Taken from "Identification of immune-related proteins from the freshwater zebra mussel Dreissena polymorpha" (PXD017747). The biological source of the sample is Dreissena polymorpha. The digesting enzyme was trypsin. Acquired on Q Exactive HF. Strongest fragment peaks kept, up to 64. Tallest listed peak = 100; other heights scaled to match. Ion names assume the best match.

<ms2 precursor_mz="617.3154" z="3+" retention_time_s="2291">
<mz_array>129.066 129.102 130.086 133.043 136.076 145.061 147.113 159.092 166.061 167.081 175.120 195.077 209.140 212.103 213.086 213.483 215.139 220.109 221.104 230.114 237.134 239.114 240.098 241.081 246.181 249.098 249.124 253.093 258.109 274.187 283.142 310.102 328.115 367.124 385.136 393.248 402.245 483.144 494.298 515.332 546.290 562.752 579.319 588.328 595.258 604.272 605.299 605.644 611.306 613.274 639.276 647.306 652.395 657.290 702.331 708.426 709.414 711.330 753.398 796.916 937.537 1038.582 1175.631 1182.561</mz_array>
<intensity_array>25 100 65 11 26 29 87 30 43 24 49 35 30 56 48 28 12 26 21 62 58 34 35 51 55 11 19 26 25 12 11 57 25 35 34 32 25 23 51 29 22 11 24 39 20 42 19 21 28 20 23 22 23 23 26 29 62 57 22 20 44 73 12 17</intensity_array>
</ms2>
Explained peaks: 147.11 = y1 | 246.18 = y2 | 393.25 = y3 | 494.30 = y4 | 708.43 = y6 | 937.54 = y8 | 1038.58 = y9 | 1175.63 = y10 | 588.33 = y10++ | 753.40 = y14++ | 796.92 = y15++ | 258.11 = b2 | 129.10 = y1-H2O | 130.09 = y1-NH3 | 579.32 = y10-H2O++ | 240.10 = b2-H2O | 241.08 = b2-NH3 | 328.12 = b3-NH3 | 385.14 = b4-NH3 | 657.29 = b7-H2O | 562.75 = b11-H2O++ | 613.27 = b12-H2O++ | 230.11 = a2 | 611.31 = parent-H2O+++ | 129.07 = internal-GA | 145.06 = internal-SG | 215.14 = internal-TL | 221.10 = internal-TH-H2O | 239.11 = internal-TH | 249.12 = internal-TF
Peptide call: QESGATTHTTQTLTFVK
Conf.: almost certain, 99%
Modifications: none
Precursor mass error: +1.4 ppm
Share of listed intensity explained: 51%
Bonds covered: 10 of 16
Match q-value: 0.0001
Protein match: Vitellogenin domain-containing protein (DPMN_085284, A0A9D3YGL5)
Neutral mass: 1848.924 Da
Order taken from the database: Q1-E2, G4-T7, T10-Q11, T12-L13